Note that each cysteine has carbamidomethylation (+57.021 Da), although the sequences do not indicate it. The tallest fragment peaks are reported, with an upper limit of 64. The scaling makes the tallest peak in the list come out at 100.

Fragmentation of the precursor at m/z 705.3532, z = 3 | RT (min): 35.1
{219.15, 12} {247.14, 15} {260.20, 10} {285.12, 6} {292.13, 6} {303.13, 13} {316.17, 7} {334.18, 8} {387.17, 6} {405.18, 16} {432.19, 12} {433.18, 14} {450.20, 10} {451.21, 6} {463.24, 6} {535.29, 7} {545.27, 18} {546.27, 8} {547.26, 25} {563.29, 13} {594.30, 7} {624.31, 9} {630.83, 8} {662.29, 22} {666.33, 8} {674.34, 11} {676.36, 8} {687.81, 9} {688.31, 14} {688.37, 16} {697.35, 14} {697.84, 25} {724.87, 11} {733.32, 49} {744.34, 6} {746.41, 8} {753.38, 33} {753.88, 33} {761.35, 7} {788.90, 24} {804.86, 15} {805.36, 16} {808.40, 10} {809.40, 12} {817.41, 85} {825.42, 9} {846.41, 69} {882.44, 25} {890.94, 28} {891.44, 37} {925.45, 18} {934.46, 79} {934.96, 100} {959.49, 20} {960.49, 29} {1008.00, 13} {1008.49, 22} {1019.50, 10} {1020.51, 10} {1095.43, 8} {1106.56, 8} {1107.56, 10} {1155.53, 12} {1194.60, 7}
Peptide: unidentified
Observed mass: 2113.038 Da

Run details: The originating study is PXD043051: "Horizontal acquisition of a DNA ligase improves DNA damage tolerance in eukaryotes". Material from Adineta vaga was analysed. Sample details: material: whole animal soluble protein extract. Digestion of the proteins employed trypsin. Mass spectrometer used: timsTOF Pro.